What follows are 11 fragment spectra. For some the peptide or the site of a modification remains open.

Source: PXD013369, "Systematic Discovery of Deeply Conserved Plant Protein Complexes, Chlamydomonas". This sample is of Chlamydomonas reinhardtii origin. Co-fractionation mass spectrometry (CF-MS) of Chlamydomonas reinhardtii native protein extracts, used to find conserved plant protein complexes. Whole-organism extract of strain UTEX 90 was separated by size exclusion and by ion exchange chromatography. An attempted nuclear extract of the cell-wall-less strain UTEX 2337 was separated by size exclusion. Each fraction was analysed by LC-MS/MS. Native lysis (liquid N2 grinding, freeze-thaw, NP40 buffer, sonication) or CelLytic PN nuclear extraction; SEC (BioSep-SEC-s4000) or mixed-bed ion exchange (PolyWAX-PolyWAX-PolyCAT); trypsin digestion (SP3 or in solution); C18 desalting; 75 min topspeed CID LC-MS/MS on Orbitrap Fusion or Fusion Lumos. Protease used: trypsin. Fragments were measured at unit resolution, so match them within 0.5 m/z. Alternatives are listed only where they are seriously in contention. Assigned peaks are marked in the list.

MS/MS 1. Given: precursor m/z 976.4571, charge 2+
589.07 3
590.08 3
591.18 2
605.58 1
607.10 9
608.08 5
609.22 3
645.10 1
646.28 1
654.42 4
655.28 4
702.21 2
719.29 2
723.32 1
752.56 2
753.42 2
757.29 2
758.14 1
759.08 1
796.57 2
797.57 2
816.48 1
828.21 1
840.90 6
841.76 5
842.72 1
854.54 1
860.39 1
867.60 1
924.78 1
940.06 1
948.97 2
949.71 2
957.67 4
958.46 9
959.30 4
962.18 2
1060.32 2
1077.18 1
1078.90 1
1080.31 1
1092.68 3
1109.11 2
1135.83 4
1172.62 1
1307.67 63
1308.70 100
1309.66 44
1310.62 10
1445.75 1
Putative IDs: unassigned
Observed mass: 1950.900 Da

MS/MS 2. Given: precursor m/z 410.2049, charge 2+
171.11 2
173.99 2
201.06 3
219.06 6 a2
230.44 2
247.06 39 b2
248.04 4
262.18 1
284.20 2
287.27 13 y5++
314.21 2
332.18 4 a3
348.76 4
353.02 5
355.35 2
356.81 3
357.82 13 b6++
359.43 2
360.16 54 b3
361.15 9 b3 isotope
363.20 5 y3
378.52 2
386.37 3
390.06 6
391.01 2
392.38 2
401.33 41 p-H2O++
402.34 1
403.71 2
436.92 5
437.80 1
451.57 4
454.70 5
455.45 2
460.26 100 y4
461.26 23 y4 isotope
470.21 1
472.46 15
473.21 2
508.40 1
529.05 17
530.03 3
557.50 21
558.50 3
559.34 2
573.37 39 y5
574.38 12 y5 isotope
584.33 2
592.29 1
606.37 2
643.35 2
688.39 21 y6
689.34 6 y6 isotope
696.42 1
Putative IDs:
- MDLPTRS (95%)
Precursor error: -0.5 ppm
Cleavages seen: 5 of 6
Observed mass: 818.395 Da

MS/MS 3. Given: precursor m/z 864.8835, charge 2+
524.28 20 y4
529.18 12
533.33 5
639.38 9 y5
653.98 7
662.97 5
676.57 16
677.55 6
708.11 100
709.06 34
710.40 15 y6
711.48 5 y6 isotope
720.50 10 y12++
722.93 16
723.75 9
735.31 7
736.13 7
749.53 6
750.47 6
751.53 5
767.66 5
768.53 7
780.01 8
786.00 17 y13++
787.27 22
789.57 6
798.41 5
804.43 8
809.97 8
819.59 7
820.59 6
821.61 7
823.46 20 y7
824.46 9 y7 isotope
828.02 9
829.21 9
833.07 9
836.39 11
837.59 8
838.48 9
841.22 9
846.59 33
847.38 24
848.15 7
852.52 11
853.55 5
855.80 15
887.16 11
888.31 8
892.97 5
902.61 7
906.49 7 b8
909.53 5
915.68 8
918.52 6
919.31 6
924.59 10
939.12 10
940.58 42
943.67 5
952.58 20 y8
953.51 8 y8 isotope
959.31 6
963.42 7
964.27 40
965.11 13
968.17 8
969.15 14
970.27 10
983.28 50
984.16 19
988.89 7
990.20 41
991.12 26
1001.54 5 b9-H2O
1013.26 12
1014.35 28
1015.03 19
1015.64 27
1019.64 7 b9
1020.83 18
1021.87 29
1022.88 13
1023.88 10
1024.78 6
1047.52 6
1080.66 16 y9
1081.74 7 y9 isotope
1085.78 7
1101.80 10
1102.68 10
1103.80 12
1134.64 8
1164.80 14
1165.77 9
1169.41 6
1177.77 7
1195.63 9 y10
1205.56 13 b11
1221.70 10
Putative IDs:
- SAMDEDKELADMFAR (90%)
Precursor error: +1.7 ppm
Cleavages seen: 9 of 14
Observed mass: 1727.752 Da

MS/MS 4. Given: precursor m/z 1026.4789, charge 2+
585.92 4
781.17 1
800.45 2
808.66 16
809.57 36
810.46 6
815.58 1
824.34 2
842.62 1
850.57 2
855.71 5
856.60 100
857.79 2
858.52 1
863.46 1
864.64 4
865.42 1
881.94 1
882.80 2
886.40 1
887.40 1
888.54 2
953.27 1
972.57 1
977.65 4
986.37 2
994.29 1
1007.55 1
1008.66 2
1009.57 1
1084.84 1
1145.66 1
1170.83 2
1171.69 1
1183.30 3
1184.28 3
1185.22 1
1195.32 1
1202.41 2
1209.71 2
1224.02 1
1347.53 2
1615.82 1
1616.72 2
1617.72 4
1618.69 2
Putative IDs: none found
Observed mass: 2050.943 Da

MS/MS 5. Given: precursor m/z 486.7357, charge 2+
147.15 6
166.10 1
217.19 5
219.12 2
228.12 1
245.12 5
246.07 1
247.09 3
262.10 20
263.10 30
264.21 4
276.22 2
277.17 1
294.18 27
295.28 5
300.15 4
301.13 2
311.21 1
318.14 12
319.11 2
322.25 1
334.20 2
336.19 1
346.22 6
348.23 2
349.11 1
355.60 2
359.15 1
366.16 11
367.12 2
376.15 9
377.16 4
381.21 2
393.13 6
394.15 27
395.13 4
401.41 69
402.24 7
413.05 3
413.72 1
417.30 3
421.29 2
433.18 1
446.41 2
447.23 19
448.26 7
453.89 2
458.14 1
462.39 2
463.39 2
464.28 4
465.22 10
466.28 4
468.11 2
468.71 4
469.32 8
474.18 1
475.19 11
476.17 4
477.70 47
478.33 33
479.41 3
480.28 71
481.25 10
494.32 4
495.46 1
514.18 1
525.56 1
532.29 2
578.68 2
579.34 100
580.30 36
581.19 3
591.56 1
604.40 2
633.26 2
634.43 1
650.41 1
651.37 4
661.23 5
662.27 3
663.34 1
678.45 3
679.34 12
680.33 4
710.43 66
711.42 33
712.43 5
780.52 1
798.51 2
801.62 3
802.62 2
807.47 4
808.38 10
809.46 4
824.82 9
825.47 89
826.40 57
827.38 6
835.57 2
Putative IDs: no reliable match
Observed mass: 971.457 Da

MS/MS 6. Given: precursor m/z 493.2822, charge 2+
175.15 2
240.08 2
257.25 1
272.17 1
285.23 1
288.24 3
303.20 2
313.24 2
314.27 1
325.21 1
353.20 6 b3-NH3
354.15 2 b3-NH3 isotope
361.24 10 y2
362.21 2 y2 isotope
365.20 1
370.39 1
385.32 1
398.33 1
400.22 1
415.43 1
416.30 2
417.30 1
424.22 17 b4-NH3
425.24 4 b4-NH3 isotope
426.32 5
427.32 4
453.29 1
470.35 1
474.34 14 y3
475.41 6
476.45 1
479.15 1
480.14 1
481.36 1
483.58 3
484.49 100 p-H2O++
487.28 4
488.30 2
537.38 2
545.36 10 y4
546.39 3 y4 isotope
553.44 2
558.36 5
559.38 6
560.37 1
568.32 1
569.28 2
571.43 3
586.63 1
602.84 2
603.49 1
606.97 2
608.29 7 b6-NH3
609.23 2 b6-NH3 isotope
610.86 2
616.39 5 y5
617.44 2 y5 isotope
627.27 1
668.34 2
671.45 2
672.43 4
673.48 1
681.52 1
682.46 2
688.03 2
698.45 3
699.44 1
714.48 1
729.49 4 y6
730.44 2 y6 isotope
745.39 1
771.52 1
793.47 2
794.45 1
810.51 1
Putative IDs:
- QQLAALWR (90%)
Precursor error: -0.7 ppm
Cleavages seen: 5 of 7
Observed mass: 984.550 Da

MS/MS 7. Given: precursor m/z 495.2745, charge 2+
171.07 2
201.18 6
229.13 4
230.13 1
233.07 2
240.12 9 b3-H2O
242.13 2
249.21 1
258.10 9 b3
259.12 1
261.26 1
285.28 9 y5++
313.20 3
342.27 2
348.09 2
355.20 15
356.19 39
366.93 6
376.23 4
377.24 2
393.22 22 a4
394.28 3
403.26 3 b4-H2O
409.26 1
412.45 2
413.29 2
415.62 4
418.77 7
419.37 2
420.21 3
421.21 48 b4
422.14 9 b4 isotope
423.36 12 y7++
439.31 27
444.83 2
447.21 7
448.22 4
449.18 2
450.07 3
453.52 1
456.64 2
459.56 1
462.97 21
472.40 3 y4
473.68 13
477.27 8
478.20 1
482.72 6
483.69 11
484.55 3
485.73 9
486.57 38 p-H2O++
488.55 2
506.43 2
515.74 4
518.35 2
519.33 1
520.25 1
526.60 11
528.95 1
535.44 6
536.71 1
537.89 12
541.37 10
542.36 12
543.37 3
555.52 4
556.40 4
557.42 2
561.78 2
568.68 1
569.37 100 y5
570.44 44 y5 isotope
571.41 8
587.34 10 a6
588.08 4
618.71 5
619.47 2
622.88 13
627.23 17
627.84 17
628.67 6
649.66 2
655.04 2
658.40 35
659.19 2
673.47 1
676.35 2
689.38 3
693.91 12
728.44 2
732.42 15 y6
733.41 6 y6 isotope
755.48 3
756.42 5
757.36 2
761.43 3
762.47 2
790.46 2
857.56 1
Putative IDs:
- GSLYPPLSR (60%)
Observed mass: 988.534 Da

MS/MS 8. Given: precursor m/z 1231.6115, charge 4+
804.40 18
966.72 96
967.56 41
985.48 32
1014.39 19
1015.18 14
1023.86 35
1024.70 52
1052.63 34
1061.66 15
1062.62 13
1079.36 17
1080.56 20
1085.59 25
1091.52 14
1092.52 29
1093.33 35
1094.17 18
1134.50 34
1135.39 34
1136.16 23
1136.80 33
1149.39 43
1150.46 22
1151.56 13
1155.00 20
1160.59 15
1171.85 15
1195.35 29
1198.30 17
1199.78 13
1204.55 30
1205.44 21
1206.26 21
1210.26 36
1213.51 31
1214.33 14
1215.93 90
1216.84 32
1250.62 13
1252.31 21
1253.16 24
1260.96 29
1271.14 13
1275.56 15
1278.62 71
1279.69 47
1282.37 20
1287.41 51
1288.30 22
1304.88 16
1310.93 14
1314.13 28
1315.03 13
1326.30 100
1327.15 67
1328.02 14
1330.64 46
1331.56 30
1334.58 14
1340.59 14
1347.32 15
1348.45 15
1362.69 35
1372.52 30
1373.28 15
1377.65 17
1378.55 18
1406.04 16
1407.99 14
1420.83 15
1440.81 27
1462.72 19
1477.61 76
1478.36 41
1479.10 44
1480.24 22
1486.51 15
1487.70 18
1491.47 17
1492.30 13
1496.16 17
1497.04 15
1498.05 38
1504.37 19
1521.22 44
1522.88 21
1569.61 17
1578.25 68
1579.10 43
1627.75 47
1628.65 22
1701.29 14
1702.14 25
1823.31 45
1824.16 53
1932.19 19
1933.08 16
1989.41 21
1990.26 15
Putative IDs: unidentified
Observed mass: 4922.417 Da

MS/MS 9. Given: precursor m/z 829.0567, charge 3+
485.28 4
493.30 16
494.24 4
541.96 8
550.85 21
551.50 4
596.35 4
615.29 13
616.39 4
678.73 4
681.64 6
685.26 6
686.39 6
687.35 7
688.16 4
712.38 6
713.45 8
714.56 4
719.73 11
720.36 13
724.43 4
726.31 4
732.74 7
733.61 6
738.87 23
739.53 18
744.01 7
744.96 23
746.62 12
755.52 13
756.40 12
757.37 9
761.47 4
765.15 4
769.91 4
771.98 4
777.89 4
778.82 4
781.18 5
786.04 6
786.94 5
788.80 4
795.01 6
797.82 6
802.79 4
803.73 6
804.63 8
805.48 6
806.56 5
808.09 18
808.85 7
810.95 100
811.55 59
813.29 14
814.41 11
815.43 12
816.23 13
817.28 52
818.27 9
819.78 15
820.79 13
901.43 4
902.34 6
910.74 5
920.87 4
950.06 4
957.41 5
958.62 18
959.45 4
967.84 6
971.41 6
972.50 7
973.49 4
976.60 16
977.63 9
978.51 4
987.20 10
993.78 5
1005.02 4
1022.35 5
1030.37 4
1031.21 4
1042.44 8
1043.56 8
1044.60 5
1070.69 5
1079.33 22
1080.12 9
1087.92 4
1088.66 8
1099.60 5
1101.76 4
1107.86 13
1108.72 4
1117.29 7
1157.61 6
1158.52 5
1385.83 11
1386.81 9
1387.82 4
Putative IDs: no reliable match
Observed mass: 2484.148 Da

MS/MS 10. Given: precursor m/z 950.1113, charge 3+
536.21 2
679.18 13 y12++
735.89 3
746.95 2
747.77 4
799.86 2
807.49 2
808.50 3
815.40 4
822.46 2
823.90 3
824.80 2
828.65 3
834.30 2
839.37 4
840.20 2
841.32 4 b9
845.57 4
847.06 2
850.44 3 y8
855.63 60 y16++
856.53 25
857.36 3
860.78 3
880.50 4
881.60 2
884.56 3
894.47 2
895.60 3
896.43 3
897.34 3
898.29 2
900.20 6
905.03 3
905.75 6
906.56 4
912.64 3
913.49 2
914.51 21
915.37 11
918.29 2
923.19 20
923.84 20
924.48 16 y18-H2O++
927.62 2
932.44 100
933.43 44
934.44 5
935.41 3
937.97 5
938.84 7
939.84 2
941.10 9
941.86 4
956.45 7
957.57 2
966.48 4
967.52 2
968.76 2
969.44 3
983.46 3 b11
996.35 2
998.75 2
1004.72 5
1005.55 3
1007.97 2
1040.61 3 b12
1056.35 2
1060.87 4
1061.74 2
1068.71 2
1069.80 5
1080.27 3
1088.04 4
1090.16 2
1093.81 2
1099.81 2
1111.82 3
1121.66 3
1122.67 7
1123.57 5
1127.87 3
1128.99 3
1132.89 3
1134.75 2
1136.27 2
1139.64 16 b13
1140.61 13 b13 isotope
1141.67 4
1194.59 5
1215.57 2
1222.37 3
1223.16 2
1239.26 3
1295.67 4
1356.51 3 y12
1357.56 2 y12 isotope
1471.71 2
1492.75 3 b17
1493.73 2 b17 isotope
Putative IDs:
- ANLGDLSGLAAGVPAANPM(ox)M(ox)DGQEFNGAK (90%)
Precursor error: -1.6 ppm
Cleavages seen: 6 of 28
Observed mass: 2847.312 Da

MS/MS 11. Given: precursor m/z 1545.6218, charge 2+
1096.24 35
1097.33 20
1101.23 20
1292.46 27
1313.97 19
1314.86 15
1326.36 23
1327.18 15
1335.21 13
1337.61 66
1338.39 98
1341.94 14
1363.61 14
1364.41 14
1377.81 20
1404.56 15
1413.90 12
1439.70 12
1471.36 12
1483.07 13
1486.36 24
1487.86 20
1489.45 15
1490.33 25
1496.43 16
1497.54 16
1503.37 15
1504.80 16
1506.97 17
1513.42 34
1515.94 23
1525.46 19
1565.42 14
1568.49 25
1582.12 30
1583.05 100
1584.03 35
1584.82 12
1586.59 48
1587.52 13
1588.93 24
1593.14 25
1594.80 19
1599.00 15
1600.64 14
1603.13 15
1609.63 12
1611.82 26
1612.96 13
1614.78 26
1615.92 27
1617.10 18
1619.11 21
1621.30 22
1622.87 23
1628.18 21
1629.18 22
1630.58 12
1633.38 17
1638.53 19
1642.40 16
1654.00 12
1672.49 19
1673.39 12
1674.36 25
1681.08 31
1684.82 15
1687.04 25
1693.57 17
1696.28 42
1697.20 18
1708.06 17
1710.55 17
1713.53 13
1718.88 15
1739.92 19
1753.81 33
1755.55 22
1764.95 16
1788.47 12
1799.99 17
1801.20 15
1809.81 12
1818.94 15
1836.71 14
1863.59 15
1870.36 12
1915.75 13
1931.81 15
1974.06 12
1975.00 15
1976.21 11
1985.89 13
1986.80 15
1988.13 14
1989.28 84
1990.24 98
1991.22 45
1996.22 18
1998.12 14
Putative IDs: no confident match
Observed mass: 3089.229 Da